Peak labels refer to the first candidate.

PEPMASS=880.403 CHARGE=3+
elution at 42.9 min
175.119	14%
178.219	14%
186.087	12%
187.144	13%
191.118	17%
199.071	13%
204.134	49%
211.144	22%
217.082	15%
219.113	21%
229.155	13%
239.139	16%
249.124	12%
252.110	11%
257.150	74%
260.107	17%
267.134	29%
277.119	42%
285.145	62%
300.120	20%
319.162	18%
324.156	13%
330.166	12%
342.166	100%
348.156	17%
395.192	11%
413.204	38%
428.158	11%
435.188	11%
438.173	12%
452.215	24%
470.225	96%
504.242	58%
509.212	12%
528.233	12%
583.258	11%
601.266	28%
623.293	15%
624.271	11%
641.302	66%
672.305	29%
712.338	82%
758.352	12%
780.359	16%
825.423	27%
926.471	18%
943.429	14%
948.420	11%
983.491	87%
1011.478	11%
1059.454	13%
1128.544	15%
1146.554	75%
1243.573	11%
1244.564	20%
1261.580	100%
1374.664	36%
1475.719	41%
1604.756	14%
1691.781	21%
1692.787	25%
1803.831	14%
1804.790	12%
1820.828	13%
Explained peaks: 342.166 = b3, 1261.580 = y12, 470.225 = b5, 983.491 = y10, 712.338 = y7, 1146.554 = y11, 257.150 = a2, 641.302 = y6, 285.145 = b2, 504.242 = y5, 204.134 = y2, 277.119 = int(FE), 1475.719 = y14, 413.204 = b4, 1374.664 = y13, 672.305 = b7, 267.134 = b2-H2O, 601.266 = b6, 825.423 = y8, 1692.787 = y16 iso1, 452.215 = b5-H2O, 219.113 = int(AF), 1691.781 = y16, 1244.564 = y12-NH3, 319.162 = y3, 926.471 = y9, 191.118 = int(AF-CO), 260.107 = int(AGM), 348.156 = y7-NH3 2+, 623.293 = y6-H2O, 217.082 = int(ES), 1128.544 = y11-H2O, 1604.756 = y15, 199.071 = int(ES-H2O), 1820.828 = y17, 324.156 = b3-H2O, 186.087 = int(NA), 438.173 = int(HNAD), 249.124 = int(FE-CO), 330.166 = int(TID), 948.420 = b9, 1243.573 = y12-H2O, 435.188 = int(AFES), 395.192 = b4-H2O, 583.258 = b6-H2O, 252.110 = int(HN), 624.271 = y6-NH3
Match: [+42.0106]-IEGAGMAFESETIDYGTIAHNADGK (fairly high)
Calculated monoisotopic mass: 2638.1857 Da | Backbone bonds with an ion: 21 of 24 | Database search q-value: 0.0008 | Species: Flavobacterium johnsoniae | Order taken from the database: I1-E2, N21-A22, G24-K25

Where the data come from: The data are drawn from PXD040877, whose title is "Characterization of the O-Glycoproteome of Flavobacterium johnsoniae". Source species: Flavobacterium johnsoniae UW101. The study characterises the O-glycoproteome of the gliding Bacteroidota bacterium Flavobacterium johnsoniae, identifying glycosylation sites and the major glycan structure. Cells were fractionated into membrane (cell envelope), soluble and culture fluid fractions. Each fraction was separated by SDS-PAGE into 12 bands and analysed. Experimental condition: strain: UW101; extract: SDS-PAGE gel bands, trypsin digest. The protease here was trypsin. The data come from Orbitrap Fusion Lumos.